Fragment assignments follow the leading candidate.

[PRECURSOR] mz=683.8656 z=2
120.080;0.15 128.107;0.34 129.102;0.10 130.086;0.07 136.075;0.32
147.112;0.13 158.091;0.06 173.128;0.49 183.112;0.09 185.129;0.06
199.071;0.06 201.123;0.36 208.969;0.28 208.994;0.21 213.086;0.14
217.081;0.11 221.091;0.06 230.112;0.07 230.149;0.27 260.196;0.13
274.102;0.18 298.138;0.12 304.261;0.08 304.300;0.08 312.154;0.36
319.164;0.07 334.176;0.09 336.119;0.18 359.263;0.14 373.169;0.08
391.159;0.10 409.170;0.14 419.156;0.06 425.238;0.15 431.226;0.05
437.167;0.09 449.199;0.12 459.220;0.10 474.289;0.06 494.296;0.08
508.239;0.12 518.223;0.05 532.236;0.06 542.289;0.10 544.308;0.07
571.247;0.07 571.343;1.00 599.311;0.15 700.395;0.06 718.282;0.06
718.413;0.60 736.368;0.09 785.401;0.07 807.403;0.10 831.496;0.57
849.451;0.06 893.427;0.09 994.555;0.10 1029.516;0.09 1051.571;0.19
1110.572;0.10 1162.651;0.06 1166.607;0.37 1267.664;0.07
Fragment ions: 120.080 is immonium F | 129.102 is y1-H2O | 130.086 is y1-NH3 | 136.075 is immonium Y | 147.112 is y1 | 173.128 is a2 | 183.112 is b2-H2O | 199.071 is internal-TD-H2O | 201.123 is b2 | 213.086 is internal-PD | 217.081 is internal-TD | 221.091 is internal-GY | 260.196 is y2 | 274.102 is internal-TDG | 298.138 is b3-H2O | 312.154 is internal-PDV | 334.176 is internal-GYL | 336.119 is internal-DGY | 359.263 is y3 | 373.169 is b4 | 425.238 is internal-PDVL | 437.167 is internal-TDGY | 449.199 is internal-DGYL | 459.220 is internal-FPDV | 474.289 is y4 | 518.223 is b5-H2O | 571.343 is y5 | 700.395 is y6-H2O | 718.413 is y6 | 831.496 is y7 | 893.427 is b8 | 994.555 is y8 | 1051.571 is y9 | 1166.607 is y10 | 1267.664 is y11
Peptide matches:
1) VTDGYLFPDVLK, 99%
Calculated mass: 1365.7180 Da
Precursor mass error: -1.0 ppm
Explained intensity: 69%
Cleavages seen: 11 of 11
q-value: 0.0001
From protein: Prolyl endopeptidase (TGGT1_286120, S7W343)
Location: 259-270
Protein's organism: Toxoplasma gondii
Neutral mass: 1365.717 Da
Stretches of unproven order: none

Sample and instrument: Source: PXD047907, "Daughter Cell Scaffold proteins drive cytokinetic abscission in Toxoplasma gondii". The sample was prepared from Toxoplasma gondii GT1. Conditions of this sample: material: tachyzoites. Protease for the digest: trypsin. Spectra from Q Exactive.